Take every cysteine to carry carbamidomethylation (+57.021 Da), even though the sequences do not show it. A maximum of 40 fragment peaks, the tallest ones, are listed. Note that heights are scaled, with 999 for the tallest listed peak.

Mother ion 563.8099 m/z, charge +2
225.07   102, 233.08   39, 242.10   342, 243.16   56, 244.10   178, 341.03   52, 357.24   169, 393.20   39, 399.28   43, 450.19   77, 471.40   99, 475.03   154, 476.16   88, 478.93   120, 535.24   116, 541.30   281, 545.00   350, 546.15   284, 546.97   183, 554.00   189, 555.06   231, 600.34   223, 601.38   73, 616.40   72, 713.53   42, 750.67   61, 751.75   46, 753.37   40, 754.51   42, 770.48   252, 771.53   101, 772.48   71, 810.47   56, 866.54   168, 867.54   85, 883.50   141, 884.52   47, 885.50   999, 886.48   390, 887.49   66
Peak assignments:
ion	m/z
y2+	244.10
y4+	471.40
y5+	600.34
y6+	713.53
y7+	770.48
y8+	885.50
b2+	242.10
b8+	883.50
b2-NH3+	225.07
b8-NH3+	866.54
b3+ or y3+	357.24
parent-H2O++	555.06
y5+ isotope	601.38
y7+ isotope	771.53
b8-NH3+ isotope	867.54
b8+ isotope	884.52
y8+ isotope	886.48
Putative peptide: LQDGIENLPK (99%)
Mods: none; Chemical formula: C49H83N13O17; Theoretical neutral mass: 1125.6030 Da; Share of listed intensity explained: 59%; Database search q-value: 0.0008

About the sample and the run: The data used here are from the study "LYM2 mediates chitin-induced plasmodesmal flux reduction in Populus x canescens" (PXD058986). The sample was obtained from Populus tremula x Populus alba. Experimental condition: strain: INRA 717-1B4; material: leaf; extract: chitin bead affinity pull-down, SDS-PAGE gel slice in-gel tryptic digest. Protease: trypsin. Recorded on LTQ Orbitrap Velos. Fragment tolerance: 0.5 m/z.